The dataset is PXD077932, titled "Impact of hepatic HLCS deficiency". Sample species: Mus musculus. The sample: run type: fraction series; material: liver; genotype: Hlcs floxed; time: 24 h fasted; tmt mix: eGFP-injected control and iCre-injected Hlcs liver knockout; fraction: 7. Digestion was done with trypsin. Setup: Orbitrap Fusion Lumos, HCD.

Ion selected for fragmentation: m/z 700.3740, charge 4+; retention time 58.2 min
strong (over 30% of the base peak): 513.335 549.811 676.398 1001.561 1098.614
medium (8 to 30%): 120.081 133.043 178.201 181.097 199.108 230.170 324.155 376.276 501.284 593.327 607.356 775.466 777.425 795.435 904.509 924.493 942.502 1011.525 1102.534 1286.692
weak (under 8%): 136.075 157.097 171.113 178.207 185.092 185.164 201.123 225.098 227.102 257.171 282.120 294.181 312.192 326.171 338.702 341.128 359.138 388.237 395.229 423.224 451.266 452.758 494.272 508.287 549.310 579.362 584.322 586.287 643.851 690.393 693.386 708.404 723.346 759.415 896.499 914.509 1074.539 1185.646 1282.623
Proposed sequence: LLSHGVTSFC[Carbamidomethyl]PTLVTSPPEVYHK[TMT6plex]
Estimated confidence: 99%
Error: -0.2 ppm
Bond coverage: 17 of 22
Source protein: N-acetylglucosamine-6-phosphate deacetylase (Amdhd2, Q8JZV7)
Organism: Mus musculus
Observed mass: 2797.467 Da
Stretches of unproven order: L1-H4, P11-L13
Peak identities: y1 at 376.276; y2 at 513.335; y2++ at 257.171; y3 at 676.398; y3++ at 338.702; y4 at 775.466; y4++ at 388.237; y5 at 904.509; y5++ at 452.758; y6 at 1001.561; y6++ at 501.284; y7 at 1098.614; y7++ at 549.811; y8 at 1185.646; y8++ at 593.327; y9 at 1286.692; y9++ at 643.851; y10++ at 693.386; b4 at 451.266; b5 at 508.287; b6 at 607.356; b7 at 708.404; b8 at 795.435; b9 at 942.502; b10 at 1102.534; y8-H2O++ at 584.322; b7-H2O at 690.393; b8-H2O at 777.425; b9-H2O at 924.493; b12-H2O at 1282.623; a6 at 579.362; a9 at 914.509; a10 at 1074.539; internal GV at 157.097; internal PT-CO at 171.113; internal PT-H2O at 181.097; internal SP at 185.092; internal PT at 199.108; internal LS at 201.123; internal SH at 225.098; internal PE at 227.102; internal SHG at 282.120; internal PTL-H2O at 294.181; internal PTL at 312.192; internal PPE at 324.155; internal PEV at 326.171; internal C[Carbamidomethyl]PT-H2O at 341.128; internal C[Carbamidomethyl]PT at 359.138; internal PPEV at 423.224; internal PPEVY at 586.287; internal PPEVYH at 723.346; imm. F at 120.081; imm. C(cam) at 133.043; imm. Y at 136.075; intact tag at 230.170